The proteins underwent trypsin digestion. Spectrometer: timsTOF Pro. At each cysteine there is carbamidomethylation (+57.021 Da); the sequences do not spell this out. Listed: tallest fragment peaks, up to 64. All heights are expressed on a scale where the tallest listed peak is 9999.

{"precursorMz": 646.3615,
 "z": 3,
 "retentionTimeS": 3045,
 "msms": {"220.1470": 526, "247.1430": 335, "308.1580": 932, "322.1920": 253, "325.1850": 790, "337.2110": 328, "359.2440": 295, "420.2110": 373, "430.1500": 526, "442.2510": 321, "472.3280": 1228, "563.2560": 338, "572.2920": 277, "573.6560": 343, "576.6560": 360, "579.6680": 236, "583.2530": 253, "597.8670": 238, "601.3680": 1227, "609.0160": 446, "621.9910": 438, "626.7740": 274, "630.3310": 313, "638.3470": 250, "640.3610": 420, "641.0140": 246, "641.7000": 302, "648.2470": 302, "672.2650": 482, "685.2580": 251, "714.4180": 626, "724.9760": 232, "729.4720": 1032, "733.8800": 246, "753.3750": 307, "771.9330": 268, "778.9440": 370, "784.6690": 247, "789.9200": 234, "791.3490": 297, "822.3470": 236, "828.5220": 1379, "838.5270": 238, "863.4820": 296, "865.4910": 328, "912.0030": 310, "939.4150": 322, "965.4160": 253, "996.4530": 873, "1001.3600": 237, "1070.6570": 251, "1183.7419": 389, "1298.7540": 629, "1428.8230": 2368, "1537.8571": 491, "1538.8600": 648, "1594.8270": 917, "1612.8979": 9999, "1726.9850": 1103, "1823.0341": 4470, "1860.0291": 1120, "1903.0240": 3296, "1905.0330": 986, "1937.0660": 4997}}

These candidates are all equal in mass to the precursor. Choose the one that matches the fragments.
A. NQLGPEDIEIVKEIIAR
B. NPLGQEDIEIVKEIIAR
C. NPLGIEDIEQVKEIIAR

B
b and y ions matched: 13 for A, 16 for B and 11 for C.

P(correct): 99%
Fragment matches: 359.2440 (y3), 472.3280 (y4), 601.3680 (y5), 729.4720 (y6), 828.5220 (y7), 1070.6570 (y9), 1183.7419 (y10), 1298.7540 (y11), 714.4180 (y12++), 1612.8979 (y14), 863.4820 (y15++), 1823.0341 (y16), 912.0030 (y16++), 325.1850 (b3), 996.4530 (b9), 789.9200 (b14++), 1537.8571 (y13-H2O), 1538.8600 (y13-NH3), 308.1580 (b3-NH3), 640.3610 (prec-H2O+++), 1937.0660 (prec)